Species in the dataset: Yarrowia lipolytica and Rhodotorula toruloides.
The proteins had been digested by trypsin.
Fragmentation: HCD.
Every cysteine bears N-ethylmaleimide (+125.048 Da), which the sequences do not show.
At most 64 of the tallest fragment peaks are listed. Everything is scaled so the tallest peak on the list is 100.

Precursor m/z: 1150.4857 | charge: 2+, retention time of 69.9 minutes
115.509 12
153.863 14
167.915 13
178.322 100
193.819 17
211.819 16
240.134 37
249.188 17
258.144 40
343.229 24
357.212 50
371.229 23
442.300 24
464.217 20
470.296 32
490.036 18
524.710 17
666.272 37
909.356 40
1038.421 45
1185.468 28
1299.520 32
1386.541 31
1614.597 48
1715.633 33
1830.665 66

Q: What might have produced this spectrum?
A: IGSLVDTCSNFENESDDMAK
Posterior probability: 99%

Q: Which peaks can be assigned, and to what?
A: y4 464.217; y6 +SD 666.272; y8 +NE 909.356; y10 +FE 1185.468; y11 +N 1299.520; y12 +S 1386.541; y13 +C 1614.597; y14 +T 1715.633; y15 +D 1830.665; b3 +IGS 258.144; b4 +L 371.229; b5 +V 470.296; b3-H2O 240.134; a4 343.229; a5 442.300; int(GSLV) 357.212

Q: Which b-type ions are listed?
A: b3, b4 and b5.

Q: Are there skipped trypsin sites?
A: Zero.